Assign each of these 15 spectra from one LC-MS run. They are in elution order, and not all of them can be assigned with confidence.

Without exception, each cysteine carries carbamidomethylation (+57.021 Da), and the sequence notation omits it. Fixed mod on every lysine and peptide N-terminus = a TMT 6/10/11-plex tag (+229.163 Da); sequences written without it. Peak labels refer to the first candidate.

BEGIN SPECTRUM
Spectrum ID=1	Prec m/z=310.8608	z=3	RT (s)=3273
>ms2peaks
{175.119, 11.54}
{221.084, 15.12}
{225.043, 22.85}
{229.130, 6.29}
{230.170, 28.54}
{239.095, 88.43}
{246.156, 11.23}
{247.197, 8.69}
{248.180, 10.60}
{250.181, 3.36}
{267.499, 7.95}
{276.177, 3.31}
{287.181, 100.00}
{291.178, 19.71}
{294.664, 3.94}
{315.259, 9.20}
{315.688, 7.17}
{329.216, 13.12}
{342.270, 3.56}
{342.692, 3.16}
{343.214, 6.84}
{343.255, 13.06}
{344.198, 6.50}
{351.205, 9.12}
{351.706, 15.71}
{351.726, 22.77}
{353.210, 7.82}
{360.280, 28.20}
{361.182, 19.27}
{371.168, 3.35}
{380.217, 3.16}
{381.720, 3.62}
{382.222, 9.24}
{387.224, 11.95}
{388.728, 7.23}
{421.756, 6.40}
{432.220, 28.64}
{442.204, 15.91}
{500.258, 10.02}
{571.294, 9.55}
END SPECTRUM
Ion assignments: none
What it could be: no peptide assigned
Precursor neutral mass: 929.561 Da

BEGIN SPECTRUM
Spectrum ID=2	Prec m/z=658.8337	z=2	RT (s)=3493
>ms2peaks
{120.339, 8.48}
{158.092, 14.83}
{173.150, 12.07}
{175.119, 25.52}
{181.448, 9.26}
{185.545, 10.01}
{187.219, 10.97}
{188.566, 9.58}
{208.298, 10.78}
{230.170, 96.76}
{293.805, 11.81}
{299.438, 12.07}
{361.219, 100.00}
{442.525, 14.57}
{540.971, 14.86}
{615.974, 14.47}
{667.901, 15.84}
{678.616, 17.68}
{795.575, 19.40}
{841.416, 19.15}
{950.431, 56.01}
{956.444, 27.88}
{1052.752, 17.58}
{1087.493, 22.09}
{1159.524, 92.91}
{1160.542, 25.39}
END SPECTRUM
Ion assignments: none
What it could be: no reliable match
Precursor neutral mass: 1315.653 Da

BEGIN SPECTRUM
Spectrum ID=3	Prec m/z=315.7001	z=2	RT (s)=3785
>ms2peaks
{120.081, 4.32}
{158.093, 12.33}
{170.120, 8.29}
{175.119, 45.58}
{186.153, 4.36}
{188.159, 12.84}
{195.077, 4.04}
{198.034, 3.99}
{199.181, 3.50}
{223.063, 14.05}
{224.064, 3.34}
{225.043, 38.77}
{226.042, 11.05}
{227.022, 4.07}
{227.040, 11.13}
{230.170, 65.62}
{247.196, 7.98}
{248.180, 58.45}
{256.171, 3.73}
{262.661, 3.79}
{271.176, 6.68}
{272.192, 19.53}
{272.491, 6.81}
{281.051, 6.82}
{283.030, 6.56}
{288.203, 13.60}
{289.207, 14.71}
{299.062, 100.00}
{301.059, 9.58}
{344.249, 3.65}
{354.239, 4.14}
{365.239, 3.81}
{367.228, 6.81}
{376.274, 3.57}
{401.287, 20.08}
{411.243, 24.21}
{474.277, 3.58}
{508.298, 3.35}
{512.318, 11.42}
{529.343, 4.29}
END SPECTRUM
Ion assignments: none
What it could be: unidentified
Precursor neutral mass: 629.386 Da

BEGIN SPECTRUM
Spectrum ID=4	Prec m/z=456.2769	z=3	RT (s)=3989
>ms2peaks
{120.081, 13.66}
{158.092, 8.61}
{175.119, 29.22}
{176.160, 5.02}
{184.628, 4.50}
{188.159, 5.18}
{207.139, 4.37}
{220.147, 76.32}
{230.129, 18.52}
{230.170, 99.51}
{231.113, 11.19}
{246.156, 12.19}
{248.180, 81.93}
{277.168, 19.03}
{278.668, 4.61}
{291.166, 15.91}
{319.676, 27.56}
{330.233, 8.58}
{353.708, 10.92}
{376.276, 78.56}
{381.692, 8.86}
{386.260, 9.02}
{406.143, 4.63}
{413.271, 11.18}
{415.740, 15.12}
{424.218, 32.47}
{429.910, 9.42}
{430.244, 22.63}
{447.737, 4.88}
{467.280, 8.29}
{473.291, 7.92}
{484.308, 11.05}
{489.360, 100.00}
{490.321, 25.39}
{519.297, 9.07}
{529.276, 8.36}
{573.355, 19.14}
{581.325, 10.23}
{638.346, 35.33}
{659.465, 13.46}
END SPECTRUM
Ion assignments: none
What it could be: no confident match
Precursor neutral mass: 1365.809 Da

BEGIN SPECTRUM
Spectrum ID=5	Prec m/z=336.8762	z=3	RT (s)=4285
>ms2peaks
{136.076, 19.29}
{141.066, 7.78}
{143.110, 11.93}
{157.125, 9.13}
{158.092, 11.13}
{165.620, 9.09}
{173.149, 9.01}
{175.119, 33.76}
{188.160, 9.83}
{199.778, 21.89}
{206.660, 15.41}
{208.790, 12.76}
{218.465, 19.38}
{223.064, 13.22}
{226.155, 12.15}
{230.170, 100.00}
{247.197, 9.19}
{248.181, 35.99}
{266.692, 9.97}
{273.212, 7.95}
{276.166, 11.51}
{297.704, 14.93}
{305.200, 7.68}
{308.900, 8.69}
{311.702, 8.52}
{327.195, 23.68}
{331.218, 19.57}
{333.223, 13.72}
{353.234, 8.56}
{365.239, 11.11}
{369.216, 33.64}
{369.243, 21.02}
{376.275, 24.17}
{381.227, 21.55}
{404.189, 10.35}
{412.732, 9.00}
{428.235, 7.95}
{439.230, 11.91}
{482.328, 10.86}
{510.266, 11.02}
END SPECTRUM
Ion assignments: none
What it could be: unknown
Precursor neutral mass: 1007.607 Da

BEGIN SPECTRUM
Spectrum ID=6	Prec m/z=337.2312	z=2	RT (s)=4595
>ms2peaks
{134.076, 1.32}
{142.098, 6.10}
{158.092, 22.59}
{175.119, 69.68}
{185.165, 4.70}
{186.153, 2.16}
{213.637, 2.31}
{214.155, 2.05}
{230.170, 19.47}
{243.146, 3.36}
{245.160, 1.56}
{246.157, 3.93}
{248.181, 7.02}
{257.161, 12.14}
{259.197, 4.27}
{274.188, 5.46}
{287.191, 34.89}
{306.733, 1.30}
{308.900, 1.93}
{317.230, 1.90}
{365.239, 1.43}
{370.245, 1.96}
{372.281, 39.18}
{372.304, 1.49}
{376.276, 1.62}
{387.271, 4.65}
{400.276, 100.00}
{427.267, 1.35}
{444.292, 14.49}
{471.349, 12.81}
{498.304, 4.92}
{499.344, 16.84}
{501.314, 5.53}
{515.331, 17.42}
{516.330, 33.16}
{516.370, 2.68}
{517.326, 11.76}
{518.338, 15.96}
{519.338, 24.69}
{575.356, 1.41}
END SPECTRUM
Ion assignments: none
What it could be: not identified
Precursor neutral mass: 672.448 Da

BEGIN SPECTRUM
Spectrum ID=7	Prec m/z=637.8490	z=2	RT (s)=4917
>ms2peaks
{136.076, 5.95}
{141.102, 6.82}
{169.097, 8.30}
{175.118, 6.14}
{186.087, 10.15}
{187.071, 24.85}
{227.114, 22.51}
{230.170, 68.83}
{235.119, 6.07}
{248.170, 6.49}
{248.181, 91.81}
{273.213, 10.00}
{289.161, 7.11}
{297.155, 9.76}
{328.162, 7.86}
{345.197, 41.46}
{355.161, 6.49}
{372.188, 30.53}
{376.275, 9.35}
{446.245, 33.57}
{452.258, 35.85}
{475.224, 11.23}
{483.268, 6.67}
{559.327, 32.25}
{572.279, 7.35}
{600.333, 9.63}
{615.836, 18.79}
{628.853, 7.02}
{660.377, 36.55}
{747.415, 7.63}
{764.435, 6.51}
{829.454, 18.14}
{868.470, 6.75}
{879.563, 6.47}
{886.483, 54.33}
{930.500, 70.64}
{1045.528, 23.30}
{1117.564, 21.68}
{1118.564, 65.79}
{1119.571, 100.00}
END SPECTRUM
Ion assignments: none
What it could be: unidentified
Precursor neutral mass: 1273.683 Da

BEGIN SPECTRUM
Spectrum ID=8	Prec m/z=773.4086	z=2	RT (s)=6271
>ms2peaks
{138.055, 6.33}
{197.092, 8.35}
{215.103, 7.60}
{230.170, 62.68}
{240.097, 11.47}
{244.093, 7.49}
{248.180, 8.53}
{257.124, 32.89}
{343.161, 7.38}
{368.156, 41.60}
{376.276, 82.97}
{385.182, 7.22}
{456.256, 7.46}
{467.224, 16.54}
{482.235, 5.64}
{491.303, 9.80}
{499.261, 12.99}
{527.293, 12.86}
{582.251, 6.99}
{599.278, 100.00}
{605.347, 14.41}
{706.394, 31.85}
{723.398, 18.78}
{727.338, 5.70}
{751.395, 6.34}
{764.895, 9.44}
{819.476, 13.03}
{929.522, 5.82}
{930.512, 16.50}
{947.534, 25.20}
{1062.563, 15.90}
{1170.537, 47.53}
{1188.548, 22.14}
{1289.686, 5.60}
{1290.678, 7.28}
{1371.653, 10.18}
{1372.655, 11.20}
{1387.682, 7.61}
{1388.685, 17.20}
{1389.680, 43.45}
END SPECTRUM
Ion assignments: none
What it could be: not identified
Precursor neutral mass: 1544.803 Da

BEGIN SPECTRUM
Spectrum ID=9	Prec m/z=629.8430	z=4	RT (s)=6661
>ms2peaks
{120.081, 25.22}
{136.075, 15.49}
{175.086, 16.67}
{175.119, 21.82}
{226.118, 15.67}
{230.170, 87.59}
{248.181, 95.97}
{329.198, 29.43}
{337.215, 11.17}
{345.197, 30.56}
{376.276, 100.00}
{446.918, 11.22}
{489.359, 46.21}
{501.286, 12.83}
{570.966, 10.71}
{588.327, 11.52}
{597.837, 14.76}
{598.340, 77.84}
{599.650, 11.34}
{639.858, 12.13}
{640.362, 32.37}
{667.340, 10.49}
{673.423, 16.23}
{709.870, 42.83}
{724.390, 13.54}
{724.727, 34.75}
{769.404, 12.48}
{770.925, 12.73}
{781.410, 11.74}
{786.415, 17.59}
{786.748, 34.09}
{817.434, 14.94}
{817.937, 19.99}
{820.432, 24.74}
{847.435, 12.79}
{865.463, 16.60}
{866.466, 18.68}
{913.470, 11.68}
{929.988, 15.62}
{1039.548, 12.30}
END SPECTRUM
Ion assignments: none
What it could be: no confident match
Precursor neutral mass: 2515.343 Da

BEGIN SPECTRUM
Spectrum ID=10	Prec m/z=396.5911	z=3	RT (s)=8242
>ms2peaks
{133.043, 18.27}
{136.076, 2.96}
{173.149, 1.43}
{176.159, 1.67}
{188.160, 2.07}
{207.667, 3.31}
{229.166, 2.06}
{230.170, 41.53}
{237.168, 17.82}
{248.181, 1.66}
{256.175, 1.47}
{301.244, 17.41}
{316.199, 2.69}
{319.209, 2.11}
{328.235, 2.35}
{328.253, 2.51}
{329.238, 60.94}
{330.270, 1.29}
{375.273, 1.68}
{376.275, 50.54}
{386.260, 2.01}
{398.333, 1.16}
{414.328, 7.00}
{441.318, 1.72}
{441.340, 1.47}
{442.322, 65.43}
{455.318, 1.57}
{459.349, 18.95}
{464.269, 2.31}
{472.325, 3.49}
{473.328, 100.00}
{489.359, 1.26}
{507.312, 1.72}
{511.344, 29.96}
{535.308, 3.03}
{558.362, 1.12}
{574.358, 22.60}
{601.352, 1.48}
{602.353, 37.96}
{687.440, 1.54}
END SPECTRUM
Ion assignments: none
What it could be: unknown
Precursor neutral mass: 1186.751 Da

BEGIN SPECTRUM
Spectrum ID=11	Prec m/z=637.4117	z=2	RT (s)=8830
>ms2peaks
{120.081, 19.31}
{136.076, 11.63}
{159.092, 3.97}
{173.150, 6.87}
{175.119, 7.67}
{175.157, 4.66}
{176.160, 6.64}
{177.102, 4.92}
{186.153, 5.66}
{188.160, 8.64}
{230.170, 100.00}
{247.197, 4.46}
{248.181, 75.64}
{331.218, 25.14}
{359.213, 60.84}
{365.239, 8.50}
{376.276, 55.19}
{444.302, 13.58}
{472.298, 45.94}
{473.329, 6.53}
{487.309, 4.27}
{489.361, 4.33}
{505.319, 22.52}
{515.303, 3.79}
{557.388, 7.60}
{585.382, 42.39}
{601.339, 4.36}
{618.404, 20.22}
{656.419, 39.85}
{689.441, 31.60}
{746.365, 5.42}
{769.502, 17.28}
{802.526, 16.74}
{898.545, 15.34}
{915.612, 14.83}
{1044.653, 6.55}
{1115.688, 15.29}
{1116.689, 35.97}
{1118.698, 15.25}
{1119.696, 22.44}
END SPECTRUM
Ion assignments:
y1	376.276
y2	505.319
y3	618.404
y4	689.441
y5	802.526
y6	915.612
b1	359.213
b2	472.298
b3	585.382
b4	656.419
b5	769.502
b6	898.545
y2-18	487.309
a1	331.218
a2	444.302
a3	557.388
tag ion	230.170
What it could be:
#1 ELLALEK 0.95
Elemental formula: C53[13C]8H106N10[15N]2O16; Error: +2.3 ppm; Intensity explained: 65%; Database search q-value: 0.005; Protein's organism: Homo sapiens; Precursor neutral mass: 1272.809 Da

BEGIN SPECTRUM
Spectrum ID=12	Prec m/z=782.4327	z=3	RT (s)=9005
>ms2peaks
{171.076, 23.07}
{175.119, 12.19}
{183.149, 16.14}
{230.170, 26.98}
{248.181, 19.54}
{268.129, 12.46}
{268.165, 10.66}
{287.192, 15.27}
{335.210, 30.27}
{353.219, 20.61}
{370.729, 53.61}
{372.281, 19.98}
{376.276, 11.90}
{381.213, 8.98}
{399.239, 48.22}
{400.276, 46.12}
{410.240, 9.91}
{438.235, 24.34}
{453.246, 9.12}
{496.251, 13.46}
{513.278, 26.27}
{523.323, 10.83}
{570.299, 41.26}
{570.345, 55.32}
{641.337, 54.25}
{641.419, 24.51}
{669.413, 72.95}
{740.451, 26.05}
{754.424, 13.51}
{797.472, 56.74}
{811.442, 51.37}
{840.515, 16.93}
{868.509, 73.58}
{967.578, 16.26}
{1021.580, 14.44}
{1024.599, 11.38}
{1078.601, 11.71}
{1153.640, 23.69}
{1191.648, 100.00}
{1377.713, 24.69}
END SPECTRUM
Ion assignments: none
What it could be: unassigned
Precursor neutral mass: 2344.276 Da

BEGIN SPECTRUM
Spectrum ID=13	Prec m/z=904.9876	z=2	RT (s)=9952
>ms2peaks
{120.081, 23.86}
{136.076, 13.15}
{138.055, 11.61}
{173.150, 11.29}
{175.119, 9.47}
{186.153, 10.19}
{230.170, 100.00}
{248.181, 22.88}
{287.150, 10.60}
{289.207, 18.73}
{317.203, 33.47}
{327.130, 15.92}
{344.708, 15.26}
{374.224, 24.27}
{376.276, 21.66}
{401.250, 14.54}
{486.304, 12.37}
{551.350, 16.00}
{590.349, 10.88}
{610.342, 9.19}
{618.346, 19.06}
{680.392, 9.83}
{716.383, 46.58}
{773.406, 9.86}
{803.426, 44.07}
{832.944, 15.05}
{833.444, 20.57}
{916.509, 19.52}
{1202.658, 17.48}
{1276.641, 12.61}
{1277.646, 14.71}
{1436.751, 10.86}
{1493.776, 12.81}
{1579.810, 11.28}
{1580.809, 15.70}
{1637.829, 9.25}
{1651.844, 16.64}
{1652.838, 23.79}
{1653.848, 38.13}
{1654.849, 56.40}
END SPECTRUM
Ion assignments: none
What it could be: unidentified
Precursor neutral mass: 1807.961 Da

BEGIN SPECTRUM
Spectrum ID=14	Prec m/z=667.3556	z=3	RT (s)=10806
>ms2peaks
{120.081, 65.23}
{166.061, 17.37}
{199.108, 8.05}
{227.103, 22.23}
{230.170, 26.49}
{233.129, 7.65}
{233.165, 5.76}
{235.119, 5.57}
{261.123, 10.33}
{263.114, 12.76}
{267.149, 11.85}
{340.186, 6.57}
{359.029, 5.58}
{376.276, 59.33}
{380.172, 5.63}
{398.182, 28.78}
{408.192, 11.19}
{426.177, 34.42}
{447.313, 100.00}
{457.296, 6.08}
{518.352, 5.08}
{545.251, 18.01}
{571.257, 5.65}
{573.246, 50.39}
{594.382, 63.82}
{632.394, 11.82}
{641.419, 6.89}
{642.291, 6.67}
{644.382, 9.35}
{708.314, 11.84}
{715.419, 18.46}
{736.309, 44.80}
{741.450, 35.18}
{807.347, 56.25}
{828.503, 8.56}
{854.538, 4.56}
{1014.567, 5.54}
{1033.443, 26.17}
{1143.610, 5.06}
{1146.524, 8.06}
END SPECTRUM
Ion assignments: none
What it could be: no reliable match
Precursor neutral mass: 1999.045 Da

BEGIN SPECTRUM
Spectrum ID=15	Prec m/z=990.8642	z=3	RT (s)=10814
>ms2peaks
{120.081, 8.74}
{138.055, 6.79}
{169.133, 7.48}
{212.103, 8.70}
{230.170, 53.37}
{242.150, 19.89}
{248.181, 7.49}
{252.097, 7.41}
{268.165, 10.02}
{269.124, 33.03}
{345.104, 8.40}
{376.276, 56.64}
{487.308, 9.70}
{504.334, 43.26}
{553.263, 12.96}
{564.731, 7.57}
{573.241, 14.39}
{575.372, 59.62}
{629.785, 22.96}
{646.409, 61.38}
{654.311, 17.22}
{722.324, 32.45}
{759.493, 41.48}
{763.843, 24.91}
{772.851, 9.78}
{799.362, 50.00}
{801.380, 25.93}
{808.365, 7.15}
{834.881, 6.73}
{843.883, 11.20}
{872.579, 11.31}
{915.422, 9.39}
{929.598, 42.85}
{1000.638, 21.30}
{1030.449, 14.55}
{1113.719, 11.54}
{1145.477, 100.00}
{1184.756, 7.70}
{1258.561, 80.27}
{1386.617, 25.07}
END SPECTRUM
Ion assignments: none
What it could be: no reliable match
Precursor neutral mass: 2969.571 Da

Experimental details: Species of origin: Homo sapiens. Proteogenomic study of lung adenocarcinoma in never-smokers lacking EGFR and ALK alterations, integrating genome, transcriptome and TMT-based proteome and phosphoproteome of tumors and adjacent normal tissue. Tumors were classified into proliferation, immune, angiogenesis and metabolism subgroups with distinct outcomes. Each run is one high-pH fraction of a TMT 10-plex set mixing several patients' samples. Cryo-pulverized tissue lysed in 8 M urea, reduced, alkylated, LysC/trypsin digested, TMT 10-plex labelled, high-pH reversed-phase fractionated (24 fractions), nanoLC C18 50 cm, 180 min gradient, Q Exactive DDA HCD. Sample conditions: material: lung tissue; clinical group: never-smoker lung adenocarcinoma without EGFR or ALK alteration; extract: tryptic peptides, high-pH reversed-phase fraction, global proteome; fraction: 2. Protease for the digest: trypsin. Instrument: Q Exactive, HCD.